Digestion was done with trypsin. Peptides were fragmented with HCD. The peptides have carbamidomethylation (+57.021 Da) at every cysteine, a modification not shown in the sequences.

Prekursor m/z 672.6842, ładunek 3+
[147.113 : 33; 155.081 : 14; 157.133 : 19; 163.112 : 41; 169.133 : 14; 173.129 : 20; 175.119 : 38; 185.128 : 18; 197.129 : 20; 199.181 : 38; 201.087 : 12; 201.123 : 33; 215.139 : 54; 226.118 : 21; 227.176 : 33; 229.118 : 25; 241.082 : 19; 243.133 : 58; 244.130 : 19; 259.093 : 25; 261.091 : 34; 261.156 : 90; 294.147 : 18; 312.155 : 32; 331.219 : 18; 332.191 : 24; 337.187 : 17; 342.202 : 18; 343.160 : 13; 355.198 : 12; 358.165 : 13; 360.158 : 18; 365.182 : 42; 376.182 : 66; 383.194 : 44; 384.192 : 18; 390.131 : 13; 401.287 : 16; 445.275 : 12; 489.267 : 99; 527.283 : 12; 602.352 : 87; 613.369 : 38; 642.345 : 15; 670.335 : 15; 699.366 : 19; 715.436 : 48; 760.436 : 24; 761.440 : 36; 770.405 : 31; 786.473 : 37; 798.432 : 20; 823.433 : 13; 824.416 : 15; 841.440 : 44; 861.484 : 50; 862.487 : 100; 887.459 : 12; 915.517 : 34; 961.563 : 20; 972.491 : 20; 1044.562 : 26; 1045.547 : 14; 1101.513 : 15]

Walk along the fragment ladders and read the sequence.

From precursor m/z 672.6842 and charge 3+, the neutral mass comes to 2015.031 Da.

y ions: C-terminus first, starting mass water plus a proton (19.018):
y1 147.113: +128.095 = K
y2 261.156: +114.043 = N
y3 376.182: +115.026 = D
y4 489.267: +113.085 = L/I
y5 602.352: +113.085 = L/I
y6 715.436: +113.084 = L/I
y7 786.473: +71.037 = A
y8 915.517: +129.044 = E
y9 1044.562: +129.045 = E
From the last y ion to the whole peptide (MH+): 971.48 = a stretch of undetermined residues

Here is the b series, read from the N-terminus and starting from a proton (1.007):
b 642.345: +641.338 = a stretch of undetermined residues
b 699.366: +57.021 = G
b 770.405: +71.039 = A
b 841.440: +71.035 = A
b 972.491: +131.051 = M

Combined: <641.338>GAAMEEALLLDNK. These steps give only the mass of each gap. L stands for leucine or isoleucine, which have the same mass.

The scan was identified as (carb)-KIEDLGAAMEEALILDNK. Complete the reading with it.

- (carb)-KIEDL: calculated 641.338, observed 641.338
Whole peptide: calculated 2015.025 Da, measured 2015.031.

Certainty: 0.99
Assigned peaks:
147.113,y1
261.156,y2
376.182,y3
489.267,y4
602.352,y5
715.436,y6
786.473,y7
915.517,y8
1044.562,y9
642.345,b5
699.366,b6
770.405,b7
841.440,b8
972.491,b9
244.130,y2-NH3
823.433,b8-H2O
824.416,b8-NH3
342.202,ILD internal
343.160,LDN internal
390.131,MEE internal